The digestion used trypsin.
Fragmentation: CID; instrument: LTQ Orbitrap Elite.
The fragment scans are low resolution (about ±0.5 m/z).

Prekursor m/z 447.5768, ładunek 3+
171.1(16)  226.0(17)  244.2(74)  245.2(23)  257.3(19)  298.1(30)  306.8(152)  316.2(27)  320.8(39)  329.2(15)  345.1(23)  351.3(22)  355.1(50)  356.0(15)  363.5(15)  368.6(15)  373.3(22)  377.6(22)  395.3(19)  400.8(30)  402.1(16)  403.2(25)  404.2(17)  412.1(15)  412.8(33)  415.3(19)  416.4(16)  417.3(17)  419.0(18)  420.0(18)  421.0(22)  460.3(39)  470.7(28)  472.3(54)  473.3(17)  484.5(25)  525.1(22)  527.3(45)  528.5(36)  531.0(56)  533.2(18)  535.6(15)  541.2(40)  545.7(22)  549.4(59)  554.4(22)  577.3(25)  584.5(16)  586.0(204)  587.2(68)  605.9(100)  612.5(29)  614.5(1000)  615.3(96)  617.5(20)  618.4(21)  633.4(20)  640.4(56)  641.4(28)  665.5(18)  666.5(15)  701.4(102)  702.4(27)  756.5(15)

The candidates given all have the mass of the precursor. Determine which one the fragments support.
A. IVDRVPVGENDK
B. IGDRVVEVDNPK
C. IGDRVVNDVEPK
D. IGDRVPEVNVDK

Final answer: C, IGDRVVNDVEPK. The counts of b and y ions that match are 3 for A, 13 for B, 17 for C and 6 for D.

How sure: 99%
Peak assignments: 614.5 -> y11 2+; 586.0 -> y10 2+; 701.4 -> y6; 244.2 -> y2; 549.4 -> b10 2+; 640.4 -> b6; 472.3 -> y4; 320.8 -> b6 2+; 400.8 -> y7 2+; 641.4 -> b6 13C; 702.4 -> y6 13C; 351.3 -> y6 2+; 373.3 -> y3; 473.3 -> y4 13C